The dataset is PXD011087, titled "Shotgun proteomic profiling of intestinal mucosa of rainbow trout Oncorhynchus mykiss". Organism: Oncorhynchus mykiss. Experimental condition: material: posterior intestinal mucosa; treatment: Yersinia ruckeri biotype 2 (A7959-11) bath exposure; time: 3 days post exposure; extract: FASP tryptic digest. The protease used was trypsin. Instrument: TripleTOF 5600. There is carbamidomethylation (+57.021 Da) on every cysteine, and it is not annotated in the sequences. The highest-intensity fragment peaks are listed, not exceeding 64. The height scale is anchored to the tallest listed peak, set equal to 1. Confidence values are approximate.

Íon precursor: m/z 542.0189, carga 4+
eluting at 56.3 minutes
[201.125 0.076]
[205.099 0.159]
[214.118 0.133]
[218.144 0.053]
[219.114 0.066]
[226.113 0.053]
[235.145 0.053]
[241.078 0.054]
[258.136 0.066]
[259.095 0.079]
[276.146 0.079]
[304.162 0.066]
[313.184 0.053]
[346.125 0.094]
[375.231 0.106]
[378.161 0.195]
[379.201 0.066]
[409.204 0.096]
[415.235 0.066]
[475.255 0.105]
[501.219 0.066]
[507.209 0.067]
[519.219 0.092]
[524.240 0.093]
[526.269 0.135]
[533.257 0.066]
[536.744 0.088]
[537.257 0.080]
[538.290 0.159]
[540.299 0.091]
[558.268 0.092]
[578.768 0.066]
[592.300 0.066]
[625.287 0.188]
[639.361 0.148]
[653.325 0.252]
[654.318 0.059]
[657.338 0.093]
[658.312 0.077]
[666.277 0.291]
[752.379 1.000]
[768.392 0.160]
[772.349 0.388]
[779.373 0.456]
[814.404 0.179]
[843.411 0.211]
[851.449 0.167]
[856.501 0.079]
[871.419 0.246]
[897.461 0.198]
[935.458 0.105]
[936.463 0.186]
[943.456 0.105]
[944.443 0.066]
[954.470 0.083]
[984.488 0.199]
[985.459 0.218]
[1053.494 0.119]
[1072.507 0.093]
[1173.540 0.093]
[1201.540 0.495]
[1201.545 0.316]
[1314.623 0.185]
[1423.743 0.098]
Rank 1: KLRGEDDEEELVVDYVEK - 99%
Chemical formula: C93H149N23O36
Error: -3.3 ppm
Share of listed intensity explained: 34%
Backbone bonds with an ion: 9 of 17
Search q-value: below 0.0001
Observed mass: 2164.046 Da
Residues the ladder does not order: K1-D7, V16-K18
Interpreted peaks:
y(3)	375.23
internal EEEL	501.22
internal DYVE	507.21
b(9)++	536.74
y(4)	538.29
y(5)	653.33
y(6)	752.38
b(7)	814.40
y(7)	851.45
b(16)-H2O++	936.46
b(8)	943.46
b(9)	1072.51
a(10)	1173.54
b(10)	1201.54
b(11)	1314.62